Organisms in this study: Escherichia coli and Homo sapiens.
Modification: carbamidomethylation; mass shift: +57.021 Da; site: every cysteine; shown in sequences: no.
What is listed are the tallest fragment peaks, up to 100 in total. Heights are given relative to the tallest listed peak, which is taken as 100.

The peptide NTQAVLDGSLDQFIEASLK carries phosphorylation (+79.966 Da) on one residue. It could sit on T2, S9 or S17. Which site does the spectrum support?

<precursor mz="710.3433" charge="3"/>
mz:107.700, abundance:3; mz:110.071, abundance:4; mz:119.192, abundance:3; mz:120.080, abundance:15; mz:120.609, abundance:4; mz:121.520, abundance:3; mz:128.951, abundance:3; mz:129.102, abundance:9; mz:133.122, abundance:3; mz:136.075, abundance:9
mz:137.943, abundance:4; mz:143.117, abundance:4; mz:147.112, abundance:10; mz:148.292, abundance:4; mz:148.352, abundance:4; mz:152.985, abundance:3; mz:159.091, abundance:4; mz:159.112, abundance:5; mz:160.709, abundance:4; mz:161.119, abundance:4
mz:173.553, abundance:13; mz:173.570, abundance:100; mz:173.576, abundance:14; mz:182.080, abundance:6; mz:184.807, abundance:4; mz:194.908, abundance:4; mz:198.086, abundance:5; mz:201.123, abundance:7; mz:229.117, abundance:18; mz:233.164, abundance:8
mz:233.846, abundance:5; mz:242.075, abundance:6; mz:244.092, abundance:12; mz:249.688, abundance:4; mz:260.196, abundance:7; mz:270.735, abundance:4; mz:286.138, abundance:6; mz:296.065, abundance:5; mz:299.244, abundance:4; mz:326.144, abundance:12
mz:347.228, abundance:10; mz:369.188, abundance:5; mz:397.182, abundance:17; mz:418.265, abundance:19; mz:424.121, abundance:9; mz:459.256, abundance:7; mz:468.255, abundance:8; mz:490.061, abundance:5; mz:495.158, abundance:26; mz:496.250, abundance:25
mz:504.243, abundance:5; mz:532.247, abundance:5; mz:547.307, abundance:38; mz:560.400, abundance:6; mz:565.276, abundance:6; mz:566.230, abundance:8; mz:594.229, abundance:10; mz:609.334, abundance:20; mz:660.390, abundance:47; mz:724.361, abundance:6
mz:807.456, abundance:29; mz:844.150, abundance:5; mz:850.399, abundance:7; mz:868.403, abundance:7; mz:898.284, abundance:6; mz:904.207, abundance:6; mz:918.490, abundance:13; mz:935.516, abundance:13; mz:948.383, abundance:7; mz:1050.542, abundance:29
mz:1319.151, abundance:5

The observation of b_3 at 424.121, b_4 at 495.158 and b_5 at 594.229 is consistent with T2 and inconsistent with S9. The assignment to T2 agrees with y_5 at 547.307, y_6 at 660.390 and y_7 at 807.456, while the assignment to S17 does not. The modification is placed on T2, which gives NT[+79.9663]QAVLDGSLDQFIEASLK.

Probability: 0.99
Peak assignments: 120.080 (imm(F)), 129.102 (y_1-18), 147.112 (y_1), 198.086 (b_2-98), 201.123 (y_4-17^2), 229.117 (internal LD), 244.092 (internal DQ), 260.196 (y_2), 286.138 (internal LDG), 296.065 (b_2), 326.144 (b_3-98), 347.228 (y_3), 397.182 (b_4-98), 418.265 (y_4), 424.121 (b_3), 459.256 (y_8-18^2), 495.158 (b_4), 496.250 (b_5-98), 504.243 (internal LDQF), 547.307 (y_5), 566.230 (a_5), 594.229 (b_5), 609.334 (b_6-98), 660.390 (y_6), 724.361 (b_7-98), 807.456 (y_7), 918.490 (y_8-17), 935.516 (y_8), 948.383 (b_9-18), 1050.542 (y_9)